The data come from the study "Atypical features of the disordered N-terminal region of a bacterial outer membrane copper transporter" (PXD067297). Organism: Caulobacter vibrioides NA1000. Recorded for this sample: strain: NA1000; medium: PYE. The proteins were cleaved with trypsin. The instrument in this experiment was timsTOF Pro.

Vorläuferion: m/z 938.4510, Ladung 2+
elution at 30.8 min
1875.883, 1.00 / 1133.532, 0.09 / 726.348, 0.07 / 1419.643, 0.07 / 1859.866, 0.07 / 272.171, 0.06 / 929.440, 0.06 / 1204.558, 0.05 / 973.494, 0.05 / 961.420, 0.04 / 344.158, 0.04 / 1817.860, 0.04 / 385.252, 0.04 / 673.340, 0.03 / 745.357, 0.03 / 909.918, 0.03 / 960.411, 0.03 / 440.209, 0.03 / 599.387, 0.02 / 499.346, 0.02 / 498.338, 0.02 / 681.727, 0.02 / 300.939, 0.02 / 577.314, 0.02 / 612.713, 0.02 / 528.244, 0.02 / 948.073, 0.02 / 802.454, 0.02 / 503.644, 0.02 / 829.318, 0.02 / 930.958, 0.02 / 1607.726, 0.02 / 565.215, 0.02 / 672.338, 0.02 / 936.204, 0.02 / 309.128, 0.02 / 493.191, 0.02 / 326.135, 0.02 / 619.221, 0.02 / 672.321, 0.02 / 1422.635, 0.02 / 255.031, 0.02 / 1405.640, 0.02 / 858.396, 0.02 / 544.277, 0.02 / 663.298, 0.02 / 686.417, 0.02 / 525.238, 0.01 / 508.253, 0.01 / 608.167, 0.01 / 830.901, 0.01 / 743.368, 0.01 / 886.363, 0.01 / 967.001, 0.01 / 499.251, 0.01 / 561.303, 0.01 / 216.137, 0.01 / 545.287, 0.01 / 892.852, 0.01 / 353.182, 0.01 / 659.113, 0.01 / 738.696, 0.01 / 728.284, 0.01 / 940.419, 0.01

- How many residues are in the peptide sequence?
  It has 17 residues.

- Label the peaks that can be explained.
  272.17  y2 +PR
385.25  y3 +L
498.34  y4 +L
599.39  y5 +T
686.42  y6 +S
973.49  y9 +GDD
1133.53  y10 +C[+57.0215]
1204.56  y11 +A
1419.64  y13 +SQ
830.90  y15²⁺ +QL
344.16  b3 +QSQ
544.28  b5 +LS
672.34  b6 +Q
743.37  b7 +A
960.41  b9 +C[+57.0215]G
440.21  b4-NH3
726.35  b7-NH3
886.36  b8-NH3
929.44  precursor-H2O²⁺
1875.88  precursor

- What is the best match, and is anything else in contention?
  QSQLSQAC[+57.0215]GDDSTLLPR 99%